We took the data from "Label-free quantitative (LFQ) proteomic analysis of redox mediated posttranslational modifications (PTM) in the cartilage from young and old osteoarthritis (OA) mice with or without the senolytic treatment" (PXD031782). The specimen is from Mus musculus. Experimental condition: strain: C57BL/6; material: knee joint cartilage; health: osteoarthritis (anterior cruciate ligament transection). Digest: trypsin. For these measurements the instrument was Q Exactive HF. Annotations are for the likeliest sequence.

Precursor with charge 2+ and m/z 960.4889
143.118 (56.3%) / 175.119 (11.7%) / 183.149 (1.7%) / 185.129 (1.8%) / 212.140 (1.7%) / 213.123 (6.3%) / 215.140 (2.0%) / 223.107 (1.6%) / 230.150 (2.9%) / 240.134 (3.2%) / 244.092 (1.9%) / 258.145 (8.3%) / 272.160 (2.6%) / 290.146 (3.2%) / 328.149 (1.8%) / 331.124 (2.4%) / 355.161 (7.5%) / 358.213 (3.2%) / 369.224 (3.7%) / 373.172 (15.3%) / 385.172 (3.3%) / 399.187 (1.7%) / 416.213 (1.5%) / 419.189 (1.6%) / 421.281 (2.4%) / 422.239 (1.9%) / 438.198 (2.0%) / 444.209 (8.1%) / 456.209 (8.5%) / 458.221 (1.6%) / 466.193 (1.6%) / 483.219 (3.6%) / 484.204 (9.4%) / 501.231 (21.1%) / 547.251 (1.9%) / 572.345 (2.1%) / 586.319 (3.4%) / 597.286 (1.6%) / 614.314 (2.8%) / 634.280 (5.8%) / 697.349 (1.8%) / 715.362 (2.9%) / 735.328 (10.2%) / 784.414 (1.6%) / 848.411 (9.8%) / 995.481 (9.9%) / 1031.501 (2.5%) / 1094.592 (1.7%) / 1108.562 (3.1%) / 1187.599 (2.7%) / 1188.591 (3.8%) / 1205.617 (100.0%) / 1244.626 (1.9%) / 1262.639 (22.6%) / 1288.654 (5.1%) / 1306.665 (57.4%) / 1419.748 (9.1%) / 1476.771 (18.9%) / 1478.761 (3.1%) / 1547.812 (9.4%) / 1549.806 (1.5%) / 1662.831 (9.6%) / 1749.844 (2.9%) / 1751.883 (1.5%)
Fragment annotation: 175.12 (y1 +R); 290.15 (y2 +D); 419.19 (y3 +E); 547.25 (y4 +Q); 634.28 (y5 +S); 735.33 (y6 +T); 848.41 (y7 +L); 995.48 (y8 +F); 1108.56 (y9 +L); 1205.62 (y10 +P); 1306.67 (y11 +T); 1419.75 (y12 +I); 1476.77 (y13 +G); 1547.81 (y14 +A); 1662.83 (y15 +D); 258.15 (b2 +(cam)-LS); 373.17 (b3 +D); 444.21 (b4 +A); 501.23 (b5 +G); 614.31 (b6 +I); 715.36 (b7 +T); 1187.60 (y10-H2O); 1188.59 (y10-NH3); 1288.65 (y11-H2O); 240.13 (b2-H2O); 355.16 (b3-H2O); 483.22 (b5-H2O); 697.35 (b7-H2O); 143.12 (a1); 230.15 (a2); 416.21 (a4); 586.32 (a6); 215.14 (int. IT); 244.09 (int. DAG); 272.16 (int. GIT); 331.12 (int. SDAG); 358.21 (int. PLF); 572.35 (int. PLFLT)
Best candidate: (cam)-LSDAGITPLFLTSQEDR (low, 60%)
Observed mass: 1918.963 Da